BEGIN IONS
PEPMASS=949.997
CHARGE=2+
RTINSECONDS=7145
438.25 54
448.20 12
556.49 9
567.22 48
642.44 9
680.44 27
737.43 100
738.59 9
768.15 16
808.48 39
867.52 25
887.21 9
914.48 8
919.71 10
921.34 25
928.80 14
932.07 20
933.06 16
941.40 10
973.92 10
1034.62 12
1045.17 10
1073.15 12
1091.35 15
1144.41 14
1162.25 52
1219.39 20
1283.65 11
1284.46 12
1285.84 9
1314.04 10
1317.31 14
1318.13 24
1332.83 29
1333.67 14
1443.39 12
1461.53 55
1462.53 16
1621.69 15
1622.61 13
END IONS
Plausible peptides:
- ETC(+57.02)LITFLLAGIEC(+57.02)PR(+6.02): 0.99
Mods: carbamidomethylation on C3, carbamidomethylation on C14 and a heavy SILAC label on R16
Calculated monoisotopic mass: 1897.9737 Da
Share of listed intensity explained: 66%
Bonds covered: 8 of 15
Protein's organism: Mus musculus
Neutral mass: 1897.979 Da
Stretches of unproven order: E1-F7, P15-R16
Fragment ions: y3 (438.25), y4 (567.22), y5 (680.44), y6 (737.43), y7 (808.48), y8 (921.34), y9 (1034.62), b9 (1091.35), b10 (1162.25), b11 (1219.39), b12 (1332.83), b13 (1461.53), b14 (1621.69), b10-H2O (1144.41), y6 isotope (738.59), b12 isotope (1333.67), b13 isotope (1462.53), b14 isotope (1622.61)

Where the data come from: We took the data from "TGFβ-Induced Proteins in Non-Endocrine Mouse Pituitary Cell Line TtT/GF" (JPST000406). Organism(s): Mus musculus. Conditions of this sample: strain: TtT/GF; material: cultured cells; silac mix: vehicle (light) and SB431542 TGFβ receptor I inhibitor (heavy); fraction: fraction 3. The digest was prepared with trypsin. The spectra were recorded on LTQ Orbitrap. Fragment tolerance: 0.5 m/z.